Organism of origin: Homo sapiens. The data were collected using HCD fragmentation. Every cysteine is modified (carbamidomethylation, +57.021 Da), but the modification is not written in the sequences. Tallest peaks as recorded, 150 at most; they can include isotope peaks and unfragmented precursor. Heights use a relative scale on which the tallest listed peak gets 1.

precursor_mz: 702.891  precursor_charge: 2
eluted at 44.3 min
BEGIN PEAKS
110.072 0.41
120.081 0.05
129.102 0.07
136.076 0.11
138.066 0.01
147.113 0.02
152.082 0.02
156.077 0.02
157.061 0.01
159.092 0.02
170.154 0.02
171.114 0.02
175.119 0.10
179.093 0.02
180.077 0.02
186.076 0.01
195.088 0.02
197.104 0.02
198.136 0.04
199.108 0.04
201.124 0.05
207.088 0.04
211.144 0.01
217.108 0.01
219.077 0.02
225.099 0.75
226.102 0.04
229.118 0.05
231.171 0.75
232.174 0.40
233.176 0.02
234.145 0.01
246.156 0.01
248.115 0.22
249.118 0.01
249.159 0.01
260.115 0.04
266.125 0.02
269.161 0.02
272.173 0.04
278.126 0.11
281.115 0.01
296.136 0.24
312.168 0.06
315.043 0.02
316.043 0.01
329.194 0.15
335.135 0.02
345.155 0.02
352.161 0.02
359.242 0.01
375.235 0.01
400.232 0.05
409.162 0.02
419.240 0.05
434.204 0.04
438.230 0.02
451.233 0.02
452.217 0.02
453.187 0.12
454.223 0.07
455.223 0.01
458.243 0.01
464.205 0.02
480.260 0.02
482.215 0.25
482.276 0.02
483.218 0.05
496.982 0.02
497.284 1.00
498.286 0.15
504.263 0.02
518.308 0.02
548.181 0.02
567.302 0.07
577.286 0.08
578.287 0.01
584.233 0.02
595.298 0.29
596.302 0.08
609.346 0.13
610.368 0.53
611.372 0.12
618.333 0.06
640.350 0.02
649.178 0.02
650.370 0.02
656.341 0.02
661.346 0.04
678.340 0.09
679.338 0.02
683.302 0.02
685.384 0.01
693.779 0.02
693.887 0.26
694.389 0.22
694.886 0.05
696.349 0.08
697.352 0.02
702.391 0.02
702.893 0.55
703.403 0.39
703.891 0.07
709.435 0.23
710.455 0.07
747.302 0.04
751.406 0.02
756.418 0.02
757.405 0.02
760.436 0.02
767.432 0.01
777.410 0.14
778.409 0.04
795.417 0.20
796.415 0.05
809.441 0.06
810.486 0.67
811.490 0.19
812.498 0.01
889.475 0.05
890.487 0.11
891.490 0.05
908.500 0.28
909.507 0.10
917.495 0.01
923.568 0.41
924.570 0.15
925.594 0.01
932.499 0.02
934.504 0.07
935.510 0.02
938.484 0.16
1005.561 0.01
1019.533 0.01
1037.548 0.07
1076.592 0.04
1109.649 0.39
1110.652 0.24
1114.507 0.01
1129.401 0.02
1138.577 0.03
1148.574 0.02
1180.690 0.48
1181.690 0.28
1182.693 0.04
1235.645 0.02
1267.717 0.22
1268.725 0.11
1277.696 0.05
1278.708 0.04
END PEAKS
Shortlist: {"HSAWLTVLPAPGR": "99%"}
Molecular formula: C65H101N19O16
Protein: Fibroblast growth factor receptor 2 (FGFR2, P21802)
Residues whose order the peaks leave open: P11-G12
Marked peaks: imm. H 110.07 | imm. W 159.09 | y1+ 175.12 | a2+ 197.10 | TV internal 201.12 | b2-H2O+ 207.09 | LP internal 211.14 | b2+ 225.10 | b2+ isotope 226.10 | b3-H2O+ 278.13 | b3+ 296.14 | y3-NH3+ 312.17 | y3+ 329.19 | SAW internal 345.16 | y4+ 400.23 | a4+ 454.22 | a4+ isotope 455.22 | SAWL internal 458.24 | b4-H2O+ 464.21 | y5-NH3+ 480.26 | b4+ 482.22 | b4+ isotope 483.22 | y5+ 497.28 | y5+ isotope 498.29 | a5+ 567.30 | b5-H2O+ 577.29 | b5-H2O+ isotope 578.29 | b5+ 595.30 | b5+ isotope 596.30 | y6+ 610.37 | y6+ isotope 611.37 | b6-H2O+ 678.34 | b6-H2O+ isotope 679.34 | p-H2O++ 693.89 | p-H2O++ isotope 694.39 | p-H2O++ 2nd isotope 694.89 | b6+ 696.35 | b6+ isotope 697.35 | p++ 702.89 | y7+ 709.44 | b7-H2O+ 777.41 | b7-H2O+ isotope 778.41 | b7+ 795.42 | b7+ isotope 796.42 | y8+ 810.49 | y8+ isotope 811.49 | y8+ 2nd isotope 812.50 | b8-H2O+ 890.49 | b8-H2O+ isotope 891.49 | b8+ 908.50 | b8+ isotope 909.51 | y9+ 923.57 | y9+ isotope 924.57 | b9+ 1005.56 | b10+ 1076.59 | y10+ 1109.65 | y10+ isotope 1110.65 | y11+ 1180.69 | y11+ isotope 1181.69 | y11+ 2nd isotope 1182.69 | y12+ 1267.72 | y12+ isotope 1268.73